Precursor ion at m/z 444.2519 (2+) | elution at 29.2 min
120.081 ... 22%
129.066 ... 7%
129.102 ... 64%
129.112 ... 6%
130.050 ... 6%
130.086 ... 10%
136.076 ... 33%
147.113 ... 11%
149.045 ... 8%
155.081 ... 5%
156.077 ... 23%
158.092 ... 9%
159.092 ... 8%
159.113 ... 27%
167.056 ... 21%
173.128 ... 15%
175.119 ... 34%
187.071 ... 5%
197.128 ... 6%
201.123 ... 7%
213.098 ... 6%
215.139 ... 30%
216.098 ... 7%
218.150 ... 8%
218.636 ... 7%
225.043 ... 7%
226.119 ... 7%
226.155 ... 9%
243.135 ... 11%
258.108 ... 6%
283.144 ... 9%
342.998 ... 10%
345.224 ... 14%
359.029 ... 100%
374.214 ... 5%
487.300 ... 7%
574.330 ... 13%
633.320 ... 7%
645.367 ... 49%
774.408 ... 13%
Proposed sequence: LEASIQAR
Confidence in the match: 98%
PTMs: none
Formula: C37H66N12O13
Theoretical neutral mass: 886.4872 Da
Error: +2.3 ppm
Matched intensity: 27%
Bond coverage: 6 of 7
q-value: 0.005
Observed mass: 886.489 Da
Interpreted peaks:
- 129.112: imm(R)
- 158.092: y1-NH3
- 175.119: y1
- 215.139: a2
- 243.135: b2
- 374.214: y3
- 487.300: y4
- 574.330: y5
- 645.367: y6
- 774.408: y7

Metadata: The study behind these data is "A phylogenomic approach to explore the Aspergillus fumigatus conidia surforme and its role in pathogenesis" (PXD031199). Conditions of this sample: material: conidial surface peptides (trypsin shaving); medium: potato dextrose agar. Protease used: trypsin. Note that the instrument was Q Exactive HF.